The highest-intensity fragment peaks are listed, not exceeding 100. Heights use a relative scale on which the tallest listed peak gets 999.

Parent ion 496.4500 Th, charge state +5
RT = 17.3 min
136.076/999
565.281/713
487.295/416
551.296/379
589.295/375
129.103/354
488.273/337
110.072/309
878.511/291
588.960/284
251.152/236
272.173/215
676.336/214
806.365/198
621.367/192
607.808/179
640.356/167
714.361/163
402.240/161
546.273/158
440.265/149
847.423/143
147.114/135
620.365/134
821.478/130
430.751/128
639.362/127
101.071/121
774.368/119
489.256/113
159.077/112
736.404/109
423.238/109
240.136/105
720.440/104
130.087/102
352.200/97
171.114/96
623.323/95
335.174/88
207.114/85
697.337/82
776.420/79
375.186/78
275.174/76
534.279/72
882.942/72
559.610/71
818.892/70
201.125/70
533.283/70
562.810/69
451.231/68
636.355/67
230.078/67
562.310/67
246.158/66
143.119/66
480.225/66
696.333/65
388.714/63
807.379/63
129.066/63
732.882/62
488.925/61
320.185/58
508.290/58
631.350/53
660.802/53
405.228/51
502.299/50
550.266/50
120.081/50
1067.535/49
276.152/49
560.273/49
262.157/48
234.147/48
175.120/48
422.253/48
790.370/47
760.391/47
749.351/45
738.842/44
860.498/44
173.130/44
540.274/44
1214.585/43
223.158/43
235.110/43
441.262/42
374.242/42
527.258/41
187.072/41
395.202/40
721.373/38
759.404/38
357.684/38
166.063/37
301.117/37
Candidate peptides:
1. LHTAQYAGGDLHFYQHHQVGAK (secure, 99%)
Modifications: none
Elemental formula: C112H160N34O31
Monoisotopic mass: 2477.1989 Da
Intensity explained: 56%
Cleavages seen: 17 of 21
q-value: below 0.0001
Peak assignments:
101.071	imm. Q
110.072	imm. H
120.081	imm. F
129.066	internal AG
129.103	y1-18
130.087	y1-17
136.076	imm. Y
147.114	y1
201.125	y2-17
207.114	internal YA-28
223.158	a2
230.078	internal GGD
235.110	internal YA
251.152	b2
275.174	y3
276.152	b5(2+)
301.117	internal AGGD
320.185	y6(2+)
352.200	b3
357.684	b6(2+)
374.242	y4
388.714	y7(2+)
405.228	b4-18
423.238	b4
451.231	y11(3+)
488.925	y12(3+)
502.299	y5
533.283	b5-18
534.279	y9(2+)
546.273	y14(3+)
551.296	b5
565.281	y15(3+)
588.960	y16(3+)
589.295	y16(3+) iso1
607.808	y10(2+)
639.362	y6
676.336	y11(2+)
697.337	b6-17
714.361	b6
732.882	y12(2+)
759.404	y7-17
776.420	y7
847.423	y15(2+)
882.942	y16(2+)
1067.535	y9

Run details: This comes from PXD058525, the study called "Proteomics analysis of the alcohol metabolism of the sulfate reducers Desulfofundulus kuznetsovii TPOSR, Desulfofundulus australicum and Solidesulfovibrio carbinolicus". Sample details: material: cells; genotype: wild type; treatment: electron donor: methanol; dose: 20 mM; medium: sulfate basal medium with cobalt and vitamin B12; time: mid-exponential phase. Proteins were cut into peptides with trypsin. Fragmentation by HCD; spectra measured on Orbitrap Exploris 480.